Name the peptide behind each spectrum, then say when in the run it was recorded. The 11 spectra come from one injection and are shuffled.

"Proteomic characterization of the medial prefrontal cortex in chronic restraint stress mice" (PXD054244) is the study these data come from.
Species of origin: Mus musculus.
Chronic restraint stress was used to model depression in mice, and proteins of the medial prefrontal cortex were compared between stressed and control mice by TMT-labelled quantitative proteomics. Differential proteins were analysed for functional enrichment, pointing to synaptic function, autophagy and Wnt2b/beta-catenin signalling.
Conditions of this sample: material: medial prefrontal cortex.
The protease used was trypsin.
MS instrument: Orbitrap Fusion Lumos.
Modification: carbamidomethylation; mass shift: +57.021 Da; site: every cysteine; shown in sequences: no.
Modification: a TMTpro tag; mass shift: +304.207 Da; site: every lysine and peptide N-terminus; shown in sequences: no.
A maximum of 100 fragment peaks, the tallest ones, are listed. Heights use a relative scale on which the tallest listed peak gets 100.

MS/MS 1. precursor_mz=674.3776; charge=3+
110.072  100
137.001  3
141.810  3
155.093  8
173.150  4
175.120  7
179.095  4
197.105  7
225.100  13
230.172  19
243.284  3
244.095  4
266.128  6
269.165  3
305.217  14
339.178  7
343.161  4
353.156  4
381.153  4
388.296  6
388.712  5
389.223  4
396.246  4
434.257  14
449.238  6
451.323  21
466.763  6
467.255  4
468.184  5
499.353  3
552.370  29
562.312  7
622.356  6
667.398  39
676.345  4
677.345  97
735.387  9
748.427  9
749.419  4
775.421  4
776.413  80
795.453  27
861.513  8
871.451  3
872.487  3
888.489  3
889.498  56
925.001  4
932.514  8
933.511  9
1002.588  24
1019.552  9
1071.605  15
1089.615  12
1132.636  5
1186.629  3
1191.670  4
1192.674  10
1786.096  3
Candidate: EQDVLLSHQDTK
Confidence: very high
Fragment assignments: 110.07 is imm(H) | 197.11 is internal SH-CO | 225.10 is internal SH | 244.10 is internal QD | 266.13 is internal HQ | 305.22 is cleaved tag | 343.16 is internal QDV | 353.16 is internal SHQ | 381.15 is internal HQD | 389.22 is y4-H2O^2 | 434.26 is b1 | 451.32 is y1 | 466.76 is y5^2 | 468.18 is internal SHQD | 552.37 is y2 | 562.31 is b2 | 667.40 is y3 | 677.35 is b3 | 735.39 is b10^2 | 776.41 is b4 | 795.45 is y4 | 889.50 is b5 | 932.51 is y5 | 933.51 is y5 M+1 | 1002.59 is b6 | 1019.55 is y6 | 1071.61 is b7-H2O | 1089.62 is b7 | 1132.64 is y7
Retention time: 28.8 min

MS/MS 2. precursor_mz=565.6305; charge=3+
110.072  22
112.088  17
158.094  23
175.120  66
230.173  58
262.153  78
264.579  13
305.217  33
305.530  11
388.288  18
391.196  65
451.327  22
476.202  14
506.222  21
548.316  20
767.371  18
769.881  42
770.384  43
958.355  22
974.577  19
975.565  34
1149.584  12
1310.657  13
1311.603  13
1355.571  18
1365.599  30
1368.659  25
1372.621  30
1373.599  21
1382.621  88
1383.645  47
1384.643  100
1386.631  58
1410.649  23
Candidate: KYCEDESR
Confidence: very high
Fragment assignments: 112.09 is imm(R-NH3) | 158.09 is y1-NH3 | 175.12 is y1 | 262.15 is y2 | 305.22 is cleaved tag | 391.20 is y3 | 506.22 is y4 | 958.36 is y7
Retention time: 20.9 min

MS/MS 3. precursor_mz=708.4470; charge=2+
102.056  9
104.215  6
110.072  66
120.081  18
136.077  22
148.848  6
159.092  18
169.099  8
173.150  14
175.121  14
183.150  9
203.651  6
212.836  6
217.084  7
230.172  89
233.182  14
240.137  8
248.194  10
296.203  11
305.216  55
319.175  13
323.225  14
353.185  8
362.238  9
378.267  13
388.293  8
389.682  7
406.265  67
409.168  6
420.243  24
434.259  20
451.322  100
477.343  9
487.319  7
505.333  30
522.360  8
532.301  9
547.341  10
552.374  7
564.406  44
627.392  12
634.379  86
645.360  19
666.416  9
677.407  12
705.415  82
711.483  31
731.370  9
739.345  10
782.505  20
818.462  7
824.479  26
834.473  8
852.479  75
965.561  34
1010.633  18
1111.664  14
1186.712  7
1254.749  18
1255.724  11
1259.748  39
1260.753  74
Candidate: TVEAFLK
Confidence: very high
Fragment assignments: 102.06 is imm(E) | 120.08 is imm(F) | 305.22 is cleaved tag | 378.27 is a1 | 406.27 is b1 | 451.32 is y1 | 477.34 is a2 | 487.32 is b2-H2O | 505.33 is b2 | 564.41 is y2 | 634.38 is b3 | 705.42 is b4 | 711.48 is y3 | 782.51 is y4 | 834.47 is b5-H2O | 852.48 is b5 | 965.56 is b6 | 1010.63 is y6
Retention time: 43.0 min

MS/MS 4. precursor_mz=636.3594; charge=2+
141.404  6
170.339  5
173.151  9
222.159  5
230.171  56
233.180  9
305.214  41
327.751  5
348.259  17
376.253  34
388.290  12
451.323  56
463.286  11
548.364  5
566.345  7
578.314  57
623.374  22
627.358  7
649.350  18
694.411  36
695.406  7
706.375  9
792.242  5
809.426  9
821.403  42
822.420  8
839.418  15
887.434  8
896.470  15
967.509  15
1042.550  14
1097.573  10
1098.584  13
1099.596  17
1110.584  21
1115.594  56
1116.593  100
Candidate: ASDAGDK
Confidence: very high
Fragment assignments: 305.21 is cleaved tag | 348.26 is a1 | 376.25 is b1 | 451.32 is y1 | 463.29 is b2 | 566.35 is y2 | 578.31 is b3 | 623.37 is y3 | 627.36 is precursor-H2O^2 | 649.35 is b4 | 694.41 is y4 | 706.38 is b5 | 821.40 is b6 | 896.47 is y6
Retention time: 20.9 min

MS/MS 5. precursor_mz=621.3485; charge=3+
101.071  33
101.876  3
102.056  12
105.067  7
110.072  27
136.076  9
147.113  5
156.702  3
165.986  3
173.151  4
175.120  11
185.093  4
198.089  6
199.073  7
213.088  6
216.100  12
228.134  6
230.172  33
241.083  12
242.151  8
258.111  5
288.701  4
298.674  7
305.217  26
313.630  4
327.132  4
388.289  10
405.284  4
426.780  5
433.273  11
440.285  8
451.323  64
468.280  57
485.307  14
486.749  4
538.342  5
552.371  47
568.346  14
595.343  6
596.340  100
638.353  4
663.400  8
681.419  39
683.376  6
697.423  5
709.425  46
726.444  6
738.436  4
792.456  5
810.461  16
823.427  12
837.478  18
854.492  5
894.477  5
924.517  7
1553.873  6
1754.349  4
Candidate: YQLQSQEETK
Confidence: very high
Fragment assignments: 101.07 is imm(Q) | 102.06 is imm(E) | 136.08 is imm(Y) | 198.09 is internal QS-H2O | 216.10 is internal QS | 242.15 is internal QL | 258.11 is internal QE | 305.22 is cleaved tag | 440.29 is a1 | 451.32 is y1 | 468.28 is b1 | 552.37 is y2 | 568.35 is a2 | 596.34 is b2 | 663.40 is y3-H2O | 681.42 is y3 | 709.43 is b3 | 810.46 is y4 | 837.48 is b4 | 924.52 is b5
Retention time: 28.4 min

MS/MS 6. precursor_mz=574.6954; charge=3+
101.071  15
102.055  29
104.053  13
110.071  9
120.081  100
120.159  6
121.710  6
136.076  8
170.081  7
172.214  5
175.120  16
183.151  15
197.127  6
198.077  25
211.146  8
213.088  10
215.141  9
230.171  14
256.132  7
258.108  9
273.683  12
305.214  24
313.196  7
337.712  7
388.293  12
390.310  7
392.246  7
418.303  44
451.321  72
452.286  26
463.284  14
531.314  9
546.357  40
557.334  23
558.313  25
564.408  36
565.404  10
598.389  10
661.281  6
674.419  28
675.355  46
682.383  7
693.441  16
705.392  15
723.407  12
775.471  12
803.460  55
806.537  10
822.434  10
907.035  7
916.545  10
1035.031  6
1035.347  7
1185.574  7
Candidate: LQQEILELK
Confidence: very high
Fragment assignments: 101.07 is imm(Q) | 102.06 is imm(E) | 305.21 is cleaved tag | 390.31 is a1 | 418.30 is b1 | 451.32 is y1 | 546.36 is b2 | 564.41 is y2 | 674.42 is b3 | 693.44 is y3 | 775.47 is a4 | 803.46 is b4 | 806.54 is y4 | 916.55 is b5
Retention time: 49.6 min

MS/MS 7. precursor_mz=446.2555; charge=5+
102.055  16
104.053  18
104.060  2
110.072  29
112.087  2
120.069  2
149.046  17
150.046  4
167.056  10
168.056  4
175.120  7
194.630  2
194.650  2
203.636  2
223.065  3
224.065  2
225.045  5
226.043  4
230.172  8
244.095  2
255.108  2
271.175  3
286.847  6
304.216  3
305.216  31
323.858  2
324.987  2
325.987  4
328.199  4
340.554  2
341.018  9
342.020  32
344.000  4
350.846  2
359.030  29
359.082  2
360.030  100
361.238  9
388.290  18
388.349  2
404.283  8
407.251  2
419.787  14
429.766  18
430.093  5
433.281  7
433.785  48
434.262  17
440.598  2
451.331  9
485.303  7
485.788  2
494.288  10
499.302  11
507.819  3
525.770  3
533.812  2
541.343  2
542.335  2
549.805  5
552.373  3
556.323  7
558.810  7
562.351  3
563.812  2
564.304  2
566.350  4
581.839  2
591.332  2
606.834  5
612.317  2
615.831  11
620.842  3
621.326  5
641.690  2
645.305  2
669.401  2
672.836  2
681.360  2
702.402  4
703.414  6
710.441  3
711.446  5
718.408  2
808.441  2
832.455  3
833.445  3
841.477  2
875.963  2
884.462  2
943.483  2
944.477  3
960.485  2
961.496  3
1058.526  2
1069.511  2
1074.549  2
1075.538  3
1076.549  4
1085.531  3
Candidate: EKMNEEHNKR
Confidence: very high
Fragment assignments: 102.06 is imm(E) | 104.05 is imm(M) | 110.07 is imm(H) | 112.09 is imm(R-NH3) | 175.12 is y1 | 286.85 is y4^3 | 304.22 is y2^2 | 305.22 is cleaved tag | 361.24 is y3^2 | 429.77 is y4^2 | 433.79 is b2^2 | 434.26 is b1 | 494.29 is y5^2 | 499.30 is b3^2 | 549.81 is y6-H2O^2 | 556.32 is b4^2 | 558.81 is y6^2 | 606.83 is y7-H2O^2 | 615.83 is y7^2 | 620.84 is b5^2 | 672.84 is y8-NH3^2 | 681.36 is y8^2
Retention time: 19.2 min

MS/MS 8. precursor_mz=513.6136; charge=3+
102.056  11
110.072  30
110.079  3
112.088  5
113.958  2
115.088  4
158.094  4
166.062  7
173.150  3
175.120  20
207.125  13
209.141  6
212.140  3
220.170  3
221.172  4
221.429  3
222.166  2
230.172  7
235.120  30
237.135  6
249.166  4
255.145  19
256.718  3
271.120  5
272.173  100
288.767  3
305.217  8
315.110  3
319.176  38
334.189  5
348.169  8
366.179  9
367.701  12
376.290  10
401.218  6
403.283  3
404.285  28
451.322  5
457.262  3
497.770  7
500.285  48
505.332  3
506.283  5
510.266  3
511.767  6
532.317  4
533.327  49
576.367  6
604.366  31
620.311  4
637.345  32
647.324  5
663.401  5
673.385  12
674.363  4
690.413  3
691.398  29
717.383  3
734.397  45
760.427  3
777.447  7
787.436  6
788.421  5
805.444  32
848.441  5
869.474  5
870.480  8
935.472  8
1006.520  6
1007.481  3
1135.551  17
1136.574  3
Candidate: VEASNPHVEPR
Confidence: very high
Fragment assignments: 102.06 is imm(E) | 110.07 is imm(H) | 112.09 is imm(R-NH3) | 158.09 is y1-NH3 | 175.12 is y1 | 207.13 is internal PH-CO | 209.14 is internal HV-CO | 235.12 is internal PH | 237.14 is internal HV | 255.15 is y2-NH3 | 272.17 is y2 | 305.22 is cleaved tag | 319.18 is y5^2 | 334.19 is internal PHV | 348.17 is internal HVE-H2O | 366.18 is internal HVE | 367.70 is y6^2 | 376.29 is a1 | 401.22 is y3 | 404.29 is b1 | 500.29 is y4 | 505.33 is a2 | 511.77 is b7-NH3^2 | 533.33 is b2 | 576.37 is a3 | 604.37 is b3 | 620.31 is y5-NH3 | 637.35 is y5 | 663.40 is a4 | 673.39 is b4-H2O | 691.40 is b4 | 734.40 is y6 | 777.45 is a5 | 787.44 is b5-H2O | 788.42 is b5-NH3 | 805.44 is b5 | 848.44 is y7 | 935.47 is y8 | 1006.52 is y9 | 1135.55 is y10
Retention time: 20.7 min

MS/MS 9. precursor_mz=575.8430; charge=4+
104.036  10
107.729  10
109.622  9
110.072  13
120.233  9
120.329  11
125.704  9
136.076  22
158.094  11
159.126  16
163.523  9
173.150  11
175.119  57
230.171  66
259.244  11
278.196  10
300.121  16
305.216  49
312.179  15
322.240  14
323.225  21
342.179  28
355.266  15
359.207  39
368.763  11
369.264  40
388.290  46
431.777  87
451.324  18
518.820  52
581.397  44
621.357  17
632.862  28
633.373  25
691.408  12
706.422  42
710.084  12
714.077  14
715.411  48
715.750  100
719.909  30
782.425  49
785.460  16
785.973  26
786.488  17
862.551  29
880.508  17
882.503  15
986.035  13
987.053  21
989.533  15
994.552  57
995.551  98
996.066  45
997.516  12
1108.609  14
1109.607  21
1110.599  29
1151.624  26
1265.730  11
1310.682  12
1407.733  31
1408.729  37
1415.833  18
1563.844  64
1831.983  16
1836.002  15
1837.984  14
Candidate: KPSDISSDAKPSR
Confidence: very high
Fragment assignments: 158.09 is y1-NH3 | 175.12 is y1 | 300.12 is internal PSD | 305.22 is cleaved tag | 342.18 is y3-NH3 | 359.21 is y3 | 369.26 is b1^2 | 431.78 is y5^2 | 518.82 is b4^2 | 632.86 is y9^2 | 719.91 is b8^2 | 782.43 is y12^2 | 862.55 is y5 | 1151.62 is y8 | 1563.84 is y12
Retention time: 22.9 min

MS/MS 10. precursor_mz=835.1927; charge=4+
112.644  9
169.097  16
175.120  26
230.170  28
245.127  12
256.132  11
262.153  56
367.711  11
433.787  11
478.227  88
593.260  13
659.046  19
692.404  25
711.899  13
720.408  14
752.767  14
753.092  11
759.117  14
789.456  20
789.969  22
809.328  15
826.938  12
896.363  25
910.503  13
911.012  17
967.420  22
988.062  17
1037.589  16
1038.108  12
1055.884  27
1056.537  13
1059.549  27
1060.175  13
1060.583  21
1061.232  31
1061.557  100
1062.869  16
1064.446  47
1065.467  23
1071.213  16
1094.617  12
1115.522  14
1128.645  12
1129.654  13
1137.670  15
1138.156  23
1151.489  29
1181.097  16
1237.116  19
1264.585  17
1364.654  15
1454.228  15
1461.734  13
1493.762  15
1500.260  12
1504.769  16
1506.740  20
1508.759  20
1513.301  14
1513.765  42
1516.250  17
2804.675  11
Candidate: EKLETTQRPGPEVLSPASSEDSESR
Confidence: very high
Fragment assignments: 175.12 is y1 | 245.13 is y2-NH3 | 256.13 is internal SPA | 262.15 is y2 | 433.79 is b2^2 | 478.23 is y4 | 593.26 is y5 | 659.05 is b12^3 | 789.46 is b8-NH3^2 | 809.33 is y7 | 896.36 is y8 | 967.42 is y9 | 988.06 is b12^2 | 1037.59 is b13^2 | 1064.45 is y10 | 1115.52 is y21^2 | 1128.65 is b15-H2O^2 | 1137.67 is b15^2 | 1151.49 is y11 | 1264.59 is y12
Retention time: 28.3 min

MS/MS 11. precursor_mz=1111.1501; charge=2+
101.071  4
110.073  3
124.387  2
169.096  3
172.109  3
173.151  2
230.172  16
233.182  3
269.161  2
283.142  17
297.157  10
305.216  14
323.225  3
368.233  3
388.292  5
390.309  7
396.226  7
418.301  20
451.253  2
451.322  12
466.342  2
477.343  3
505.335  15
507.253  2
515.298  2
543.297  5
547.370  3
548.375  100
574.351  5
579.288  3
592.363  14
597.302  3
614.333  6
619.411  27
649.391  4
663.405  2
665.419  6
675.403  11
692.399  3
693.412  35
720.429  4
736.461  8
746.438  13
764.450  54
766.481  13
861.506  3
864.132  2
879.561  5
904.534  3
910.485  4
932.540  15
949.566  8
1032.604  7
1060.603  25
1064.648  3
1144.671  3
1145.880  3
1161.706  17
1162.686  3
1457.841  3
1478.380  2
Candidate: LSSTAPAQPGQLFAPK
Confidence: very high
Fragment assignments: 101.07 is imm(Q) | 169.10 is internal AP | 283.14 is internal QPG | 297.16 is internal PAQ | 305.22 is cleaved tag | 390.31 is a1 | 396.23 is internal PGQL | 418.30 is b1 | 451.32 is y1 | 477.34 is a2 | 505.34 is b2 | 543.30 is internal PGQLF | 548.38 is y2 | 574.35 is b3-H2O | 579.29 is internal PAQPGQ | 592.36 is b3 | 614.33 is internal PGQLFA | 619.41 is y3 | 665.42 is a4 | 675.40 is b4-H2O | 693.41 is b4 | 746.44 is b5-H2O | 764.45 is b5 | 766.48 is y4 | 861.51 is b6 | 879.56 is y5 | 932.54 is b7 | 1032.60 is a8 | 1060.60 is b8 | 1064.65 is y7 | 1144.67 is y8-NH3 | 1161.71 is y8 | 1457.84 is y11
Retention time: 41.8 min